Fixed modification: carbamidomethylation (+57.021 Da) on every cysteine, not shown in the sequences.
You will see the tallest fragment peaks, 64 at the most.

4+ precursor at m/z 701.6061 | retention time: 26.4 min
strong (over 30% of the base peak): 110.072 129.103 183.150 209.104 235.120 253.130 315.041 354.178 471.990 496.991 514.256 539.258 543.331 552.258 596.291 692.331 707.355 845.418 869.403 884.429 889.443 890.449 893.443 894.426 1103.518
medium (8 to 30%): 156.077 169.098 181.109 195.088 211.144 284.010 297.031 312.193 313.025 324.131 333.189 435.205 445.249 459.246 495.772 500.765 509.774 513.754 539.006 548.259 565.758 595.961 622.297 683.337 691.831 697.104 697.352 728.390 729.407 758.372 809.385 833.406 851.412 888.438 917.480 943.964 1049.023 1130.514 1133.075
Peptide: HADSKPAPLTPAYHTLPHPSHHGTPH 0.99
Formula: C126H183N39O35; Calculated monoisotopic mass: 2802.3739 Da; Explained intensity: 57%; Bonds covered: 14 of 25; Protein match: Rho guanine nucleotide exchange factor 7 (ARHGEF7, Q14155); Position in protein: 608-633; Taxon: Homo sapiens; Residues the ladder does not order: S4-K5, P6-A7, P8-L9, P11-A12, Y13-L16, P17-H18, P19-H21, H22-G23
Fragment assignments:
156.077,y1
253.130,y2
354.178,y3
548.259,y5
869.403,y8
435.205,y8^2+
1103.518,y10
552.258,y10^2+
809.385,y14^2+
893.443,y16^2+
595.961,y16^3+
943.964,y17^2+
1049.023,y19^2+
1133.075,y21^2+
889.443,y25^3+
209.104,b2
324.131,b3
539.258,b5
707.355,b7
917.480,b9
459.246,b9^2+
509.774,b10^2+
235.120,y2-H2O
884.429,y16-H2O^2+
500.765,b10-H2O^2+
181.109,a2
697.104,precursor-H2O^4+
697.352,precursor-NH3^4+
169.098,internal PA
183.150,internal PL-CO
195.088,internal HG
211.144,internal PL
312.193,internal PLT
110.072,immonium H
596.291,y16^3+ isotope

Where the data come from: The sample under study is from Homo sapiens. Ions fragmented via HCD.